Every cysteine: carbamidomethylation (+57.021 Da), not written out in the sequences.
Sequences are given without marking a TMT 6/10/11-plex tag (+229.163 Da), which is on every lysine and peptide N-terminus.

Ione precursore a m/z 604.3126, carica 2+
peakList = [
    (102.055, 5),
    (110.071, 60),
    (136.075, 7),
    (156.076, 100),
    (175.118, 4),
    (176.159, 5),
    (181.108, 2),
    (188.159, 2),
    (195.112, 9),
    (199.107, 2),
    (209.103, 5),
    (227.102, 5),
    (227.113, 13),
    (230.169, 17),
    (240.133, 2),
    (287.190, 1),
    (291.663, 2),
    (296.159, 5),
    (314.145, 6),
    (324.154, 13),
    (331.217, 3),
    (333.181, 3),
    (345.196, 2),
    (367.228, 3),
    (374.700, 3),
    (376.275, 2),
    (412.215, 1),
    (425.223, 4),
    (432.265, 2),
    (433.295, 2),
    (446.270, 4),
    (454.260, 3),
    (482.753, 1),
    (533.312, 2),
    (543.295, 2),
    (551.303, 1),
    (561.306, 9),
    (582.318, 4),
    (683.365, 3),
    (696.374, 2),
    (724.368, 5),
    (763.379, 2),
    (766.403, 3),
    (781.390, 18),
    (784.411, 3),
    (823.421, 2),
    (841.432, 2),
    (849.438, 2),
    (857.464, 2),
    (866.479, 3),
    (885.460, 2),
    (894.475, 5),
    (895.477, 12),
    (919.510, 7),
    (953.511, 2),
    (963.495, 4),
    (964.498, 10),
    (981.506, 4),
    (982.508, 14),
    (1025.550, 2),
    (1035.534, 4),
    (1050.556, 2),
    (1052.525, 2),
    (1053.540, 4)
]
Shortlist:
- TETYGLSAH, 98%
Modifications: only the fixed ones
Molecular formula: C50[13C]4H83N12[15N]O18
Precursor error: +1.9 ppm
Explained intensity: 64%
Bond coverage: 7 of 8
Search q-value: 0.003
Protein match: Guanylate-binding protein (NEMVEDRAFT_v1g200212, A7RPM0)
Species: Nematostella vectensis
Cleavage: one end was not made by the enzyme
Order not fixed by the main ion series: E2-T3
Peak assignments: 156.076 is y1; 227.113 is y2; 314.145 is y3; 331.217 is b1; 561.306 is b3; 724.368 is b4; 781.390 is b5; 894.475 is b6; 981.506 is b7; 209.103 is y2-H2O; 543.295 is b3-H2O; 763.379 is b5-H2O; 963.495 is b7-H2O; 432.265 is a2; 533.312 is a3; 696.374 is a4; 866.479 is a6; 953.511 is a7; 102.055 is immonium E; 110.071 is immonium H; 136.075 is immonium Y; 230.169 is tag ion

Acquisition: The biological source of the sample is Nematostella vectensis. Proteolysis: trypsin. Instrument of acquisition: Q Exactive.